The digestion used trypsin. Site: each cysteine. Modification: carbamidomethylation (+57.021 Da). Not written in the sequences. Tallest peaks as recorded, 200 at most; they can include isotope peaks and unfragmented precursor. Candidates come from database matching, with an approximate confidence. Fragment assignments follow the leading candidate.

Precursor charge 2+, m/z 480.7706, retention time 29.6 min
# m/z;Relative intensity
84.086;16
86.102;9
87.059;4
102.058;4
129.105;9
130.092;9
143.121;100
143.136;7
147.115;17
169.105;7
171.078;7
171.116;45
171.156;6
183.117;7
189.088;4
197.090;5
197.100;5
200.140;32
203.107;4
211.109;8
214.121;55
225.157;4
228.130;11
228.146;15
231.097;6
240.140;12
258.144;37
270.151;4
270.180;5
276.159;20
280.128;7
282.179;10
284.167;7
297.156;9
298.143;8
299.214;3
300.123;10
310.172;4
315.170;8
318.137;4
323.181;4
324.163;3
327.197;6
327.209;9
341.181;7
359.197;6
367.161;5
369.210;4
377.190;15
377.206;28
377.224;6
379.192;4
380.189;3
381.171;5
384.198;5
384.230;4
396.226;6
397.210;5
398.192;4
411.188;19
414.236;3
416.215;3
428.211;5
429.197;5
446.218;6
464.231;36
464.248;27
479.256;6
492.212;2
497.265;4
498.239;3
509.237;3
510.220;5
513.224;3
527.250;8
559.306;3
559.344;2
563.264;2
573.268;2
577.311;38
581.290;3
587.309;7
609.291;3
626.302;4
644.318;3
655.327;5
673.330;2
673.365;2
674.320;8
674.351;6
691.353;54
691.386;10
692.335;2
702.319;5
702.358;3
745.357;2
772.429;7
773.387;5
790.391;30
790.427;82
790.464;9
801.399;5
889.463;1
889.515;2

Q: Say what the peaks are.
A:
143.121: a2
790.427: y7
691.353: y6
171.116: b2
577.311: y5
258.144: y2-H2O
464.231: y4
377.206: y3
276.159: y2
147.115: y1
297.156: int(NIS-H2O)
315.170: int(NIS)
772.429: y7-H2O
446.218: y4-H2O
359.197: y3-H2O
270.180: b3
384.230: b4
414.236: int(VNIS)
416.215: int(NIST)
559.306: y5-H2O
673.365: y6-H2O
889.515: y8

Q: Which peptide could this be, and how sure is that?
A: AVVNISTEK (confident)

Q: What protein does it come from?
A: HtrA (htrA, A0A5P6A7K8, Helicobacter pylori), residues 55 to 63; number of other genes with the same peptide: 27.